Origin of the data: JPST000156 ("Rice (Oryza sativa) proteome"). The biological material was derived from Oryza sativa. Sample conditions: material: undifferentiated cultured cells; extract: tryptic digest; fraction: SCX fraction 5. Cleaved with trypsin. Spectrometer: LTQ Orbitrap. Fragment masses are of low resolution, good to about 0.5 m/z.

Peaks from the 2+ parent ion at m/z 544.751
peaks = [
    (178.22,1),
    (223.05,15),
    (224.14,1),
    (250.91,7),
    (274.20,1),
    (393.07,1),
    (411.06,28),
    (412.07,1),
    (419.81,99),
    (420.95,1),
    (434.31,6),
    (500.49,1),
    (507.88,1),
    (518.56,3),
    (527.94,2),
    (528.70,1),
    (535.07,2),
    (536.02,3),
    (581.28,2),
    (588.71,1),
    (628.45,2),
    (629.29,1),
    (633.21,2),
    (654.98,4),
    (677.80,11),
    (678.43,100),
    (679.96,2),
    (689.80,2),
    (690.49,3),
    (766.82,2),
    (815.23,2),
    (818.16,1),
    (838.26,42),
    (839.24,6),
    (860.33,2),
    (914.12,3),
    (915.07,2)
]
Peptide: SYC(cam)PFC(cam)VR
Confidence: very strong, 99%
Modifications: carbamidomethylation on C3 and carbamidomethylation on C6
Formula: C47H69N13O13S2
Explained intensity: 86%
Cleavages seen: 5 of 7
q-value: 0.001
From protein: Glutaredoxin-C6 (GRXC6, P55142)
Location: 21-28
Organism: Oryza sativa
Observed mass: 1087.487 Da
Order taken from the database: S1-Y2, C6-V7
Assignments: 223.05 a2, 250.91 b2, 411.06 b3, 412.07 b3 isotope, 419.81 y6^2, 434.31 y3, 581.28 y4, 654.98 b5, 678.43 y5, 838.26 y6, 839.24 y6 isotope, 914.12 b7, 915.07 b7 isotope